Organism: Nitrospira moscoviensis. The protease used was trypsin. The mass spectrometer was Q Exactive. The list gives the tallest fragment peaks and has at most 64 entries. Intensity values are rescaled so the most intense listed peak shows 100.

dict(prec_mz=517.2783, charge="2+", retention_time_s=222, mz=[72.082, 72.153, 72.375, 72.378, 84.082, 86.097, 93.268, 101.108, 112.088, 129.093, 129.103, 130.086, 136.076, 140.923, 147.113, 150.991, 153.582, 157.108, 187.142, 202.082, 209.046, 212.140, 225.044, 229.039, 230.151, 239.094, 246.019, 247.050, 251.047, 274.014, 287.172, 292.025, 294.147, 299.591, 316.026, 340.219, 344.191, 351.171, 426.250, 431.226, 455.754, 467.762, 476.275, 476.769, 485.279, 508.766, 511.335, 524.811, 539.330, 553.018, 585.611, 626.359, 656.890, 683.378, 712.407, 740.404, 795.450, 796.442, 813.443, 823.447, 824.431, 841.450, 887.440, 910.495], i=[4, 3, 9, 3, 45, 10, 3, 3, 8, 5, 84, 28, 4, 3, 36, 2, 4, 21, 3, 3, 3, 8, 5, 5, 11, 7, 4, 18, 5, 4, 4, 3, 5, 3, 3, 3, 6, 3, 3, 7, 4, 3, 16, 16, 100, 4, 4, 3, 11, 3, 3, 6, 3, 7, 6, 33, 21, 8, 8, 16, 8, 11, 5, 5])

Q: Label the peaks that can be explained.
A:
y1 +K 147.113
y2 +M(ox) 294.147
y3 +G 351.171
b4 426.250
b5 +L 539.330
b6 +S 626.359
b7 +G 683.378
b8 +G 740.404
b9 +M(ox) 887.440
y1-H2O 129.103
y1-NH3 130.086
y2-CH4SO 230.151
y3-CH4SO 287.172
y4-CH4SO 344.191
y5-CH4SO 431.226
y9-CH4SO 813.443
b9-CH4SO 823.447
a5 511.335
a8 712.407
prec-CH4SO²⁺ 485.279
prec-NH3²⁺ 508.766
internal SGG 202.082
immonium K-NH3 84.082
immonium L/I 86.097
immonium K 101.108
immonium R-NH3 112.088

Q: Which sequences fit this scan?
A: RPTALSGGM(ox)K, very strong, 99%

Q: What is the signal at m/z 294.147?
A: m/z 294.147 represents y2, namely the last 2 residues (MK), charge 1+.

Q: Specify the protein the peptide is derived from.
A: ABC transporter, ATP-binding protein NrtD (NITMOv2_1273, A0A0K2G9Q5), residues 135 to 144.

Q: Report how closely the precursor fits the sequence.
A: Error +3.3 ppm vs. calculated m/z 517.2766.